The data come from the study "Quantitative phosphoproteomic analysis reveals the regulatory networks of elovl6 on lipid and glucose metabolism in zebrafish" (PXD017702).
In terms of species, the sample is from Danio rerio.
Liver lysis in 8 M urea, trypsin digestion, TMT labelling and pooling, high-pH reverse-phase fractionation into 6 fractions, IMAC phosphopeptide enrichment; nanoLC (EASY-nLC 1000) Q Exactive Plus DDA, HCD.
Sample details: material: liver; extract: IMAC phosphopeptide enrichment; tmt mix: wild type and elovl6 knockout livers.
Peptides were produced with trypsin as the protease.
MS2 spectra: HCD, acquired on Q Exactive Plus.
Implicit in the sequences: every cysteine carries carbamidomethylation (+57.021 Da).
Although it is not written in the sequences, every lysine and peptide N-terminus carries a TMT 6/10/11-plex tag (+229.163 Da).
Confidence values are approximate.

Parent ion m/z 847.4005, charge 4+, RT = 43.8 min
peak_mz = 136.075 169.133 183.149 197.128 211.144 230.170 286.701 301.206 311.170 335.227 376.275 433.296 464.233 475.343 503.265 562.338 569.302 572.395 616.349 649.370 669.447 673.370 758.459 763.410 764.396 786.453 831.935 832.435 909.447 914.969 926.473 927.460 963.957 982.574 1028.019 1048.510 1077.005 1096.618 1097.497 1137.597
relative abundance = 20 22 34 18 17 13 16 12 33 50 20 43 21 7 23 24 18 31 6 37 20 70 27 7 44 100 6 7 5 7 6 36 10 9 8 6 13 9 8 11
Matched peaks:
y1 +K 376.275
y2 +G 433.296
y3 +E 562.338
y4 +S 649.370
y5 +N 763.410
y6 +Y 926.473
b3 +TGD 503.265
b4 +L 616.349
b5 +G 673.370
b6 +I 786.453
b8 +PV 982.574
b9 +N 1096.618
y6-NH3 909.447
b14-H3PO4++ 831.935
b16-H3PO4++ 963.957
b18-H3PO4++ 1077.005
a6 758.459
int(PV-CO) 169.133
int(IP-CO) 183.149
int(PV) 197.128
int(IP) 211.144
int(PVN) 311.170
Imm-Y 136.075
cleaved tag 230.170
b14-H3PO4++ isotope 832.435
Candidate sequences:
1) TGDLGIPVNPEDRS[Phospho]PS[Phospho]PEPIYNSEGK 0.90
Modifications: phosphorylation on S14 and phosphorylation on S16 | Calculated mass: 3385.5886 Da | Precursor error: -4.6 ppm | Share of listed intensity explained: 66% | From protein: Branchpoint-bridging protein (sf1, A0A0R4IBT0) | Position in protein: 139-164 | Residues the ladder does not order: T1-D3, P7-V8, P10-I20